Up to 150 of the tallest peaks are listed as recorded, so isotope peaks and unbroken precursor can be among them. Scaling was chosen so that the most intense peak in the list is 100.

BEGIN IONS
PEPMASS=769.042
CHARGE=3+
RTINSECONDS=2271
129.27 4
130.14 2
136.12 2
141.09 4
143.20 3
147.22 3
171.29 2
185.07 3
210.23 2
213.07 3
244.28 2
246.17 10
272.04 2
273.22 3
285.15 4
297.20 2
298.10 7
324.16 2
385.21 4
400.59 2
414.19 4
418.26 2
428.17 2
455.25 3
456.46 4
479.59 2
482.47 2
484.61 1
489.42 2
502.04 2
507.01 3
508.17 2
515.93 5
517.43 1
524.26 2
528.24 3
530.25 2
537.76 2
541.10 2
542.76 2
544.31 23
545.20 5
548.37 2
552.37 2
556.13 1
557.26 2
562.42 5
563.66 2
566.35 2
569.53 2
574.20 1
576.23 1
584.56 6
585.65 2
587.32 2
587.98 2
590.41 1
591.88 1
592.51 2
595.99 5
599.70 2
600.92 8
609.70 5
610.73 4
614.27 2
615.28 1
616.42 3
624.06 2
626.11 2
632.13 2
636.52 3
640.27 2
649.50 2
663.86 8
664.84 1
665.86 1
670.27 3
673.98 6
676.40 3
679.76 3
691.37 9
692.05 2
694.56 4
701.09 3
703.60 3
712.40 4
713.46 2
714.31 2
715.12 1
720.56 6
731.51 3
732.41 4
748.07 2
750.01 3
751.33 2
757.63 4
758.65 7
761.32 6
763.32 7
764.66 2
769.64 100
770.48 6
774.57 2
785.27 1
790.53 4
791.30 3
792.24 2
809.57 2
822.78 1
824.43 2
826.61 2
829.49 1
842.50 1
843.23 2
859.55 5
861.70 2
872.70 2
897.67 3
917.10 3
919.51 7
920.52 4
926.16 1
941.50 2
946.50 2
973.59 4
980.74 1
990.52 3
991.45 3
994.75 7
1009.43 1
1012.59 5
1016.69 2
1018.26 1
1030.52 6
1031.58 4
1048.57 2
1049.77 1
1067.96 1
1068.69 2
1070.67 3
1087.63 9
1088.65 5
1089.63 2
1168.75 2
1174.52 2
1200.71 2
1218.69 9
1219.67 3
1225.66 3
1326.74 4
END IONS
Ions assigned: 544.31 -> y11++, 246.17 -> y2, 691.37 -> y7, 1087.63 -> y11, 1218.69 -> b12, 994.75 -> y20++, 763.32 -> prec-H2O+++, 919.51 -> y9, 758.65 -> b15++, 1030.52 -> b21++, 1088.65 -> y11 isotope, 562.42 -> y6, 859.55 -> b7, 790.53 -> y8, 920.52 -> y9 isotope, 973.59 -> b9, 143.20 -> a2, 990.52 -> y10, 455.25 -> b4, 1219.67 -> b12 isotope, 731.51 -> b6, 147.22 -> y1, 872.70 -> b17++, 418.26 -> y4, 861.70 -> y18++, 171.29 -> b2, 587.98 -> y12++, 1200.71 -> b12-H2O, 842.50 -> b7-NH3, 926.16 -> y19++
Best candidate: AVFHEFKGGSASPAEVEGSGDVK
Match confidence: 0.99
Mods: none
Molecular formula: C101H153N27O35
Calculated monoisotopic mass: 2304.1022 Da
Explained intensity: 27%
Cleavages seen: 17 of 22
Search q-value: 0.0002
Observed mass: 2304.104 Da

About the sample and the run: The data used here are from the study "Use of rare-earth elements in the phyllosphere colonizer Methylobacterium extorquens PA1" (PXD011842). Species sampled: Methylorubrum extorquens PA1. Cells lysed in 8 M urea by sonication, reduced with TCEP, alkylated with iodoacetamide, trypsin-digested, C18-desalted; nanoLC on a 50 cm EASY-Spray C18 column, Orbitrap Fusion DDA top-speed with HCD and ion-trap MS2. The digest was prepared with trypsin. Acquisition details: instrument Orbitrap Fusion, fragmentation HCD. Expect fragment mass errors of up to 0.5 m/z.